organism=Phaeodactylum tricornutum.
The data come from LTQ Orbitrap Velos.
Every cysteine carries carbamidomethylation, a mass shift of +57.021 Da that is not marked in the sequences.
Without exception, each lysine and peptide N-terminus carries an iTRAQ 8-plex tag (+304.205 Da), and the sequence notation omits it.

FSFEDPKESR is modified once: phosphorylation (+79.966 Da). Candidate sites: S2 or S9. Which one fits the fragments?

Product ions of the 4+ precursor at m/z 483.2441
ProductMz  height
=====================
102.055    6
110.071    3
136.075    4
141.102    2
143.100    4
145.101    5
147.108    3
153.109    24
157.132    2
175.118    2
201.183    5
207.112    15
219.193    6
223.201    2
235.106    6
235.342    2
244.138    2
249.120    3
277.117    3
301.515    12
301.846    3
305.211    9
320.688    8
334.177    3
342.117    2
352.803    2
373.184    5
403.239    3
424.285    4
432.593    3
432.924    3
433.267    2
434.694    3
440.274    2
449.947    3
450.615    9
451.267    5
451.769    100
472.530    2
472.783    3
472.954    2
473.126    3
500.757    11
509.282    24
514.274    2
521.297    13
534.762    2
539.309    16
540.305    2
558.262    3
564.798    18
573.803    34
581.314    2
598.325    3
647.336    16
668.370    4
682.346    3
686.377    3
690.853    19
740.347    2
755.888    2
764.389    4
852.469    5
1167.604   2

Site = S9; peptide = FSFEDPKES[Phospho]R. There is a fit between y5^2 at 500.757, b2 at 539.309 and b3 at 686.377 and S9, and none between y5^2 at 500.757, b2 at 539.309 and b3 at 686.377 and S2.

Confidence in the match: 0.99
Annotated peaks: 175.118 y1; 342.117 y2; 500.757 y5^2; 334.177 y5^3; 539.309 b2; 686.377 b3; 244.138 y2-H3PO4; 373.184 y3-H3PO4; 403.239 y4-H3PO4^2; 451.769 y5-H3PO4^2; 509.282 y6-H3PO4^2; 573.803 y7-H3PO4^2; 647.336 y8-H3PO4^2; 690.853 y9-H3PO4^2; 521.297 b2-H2O; 668.370 b3-H2O; 424.285 a1; 207.112 internal-SF-CO; 235.106 internal-SF; 249.120 internal-FE-CO; 277.117 internal-FE; 102.055 imm(E); 305.211 whole tag; 540.305 b2 isotope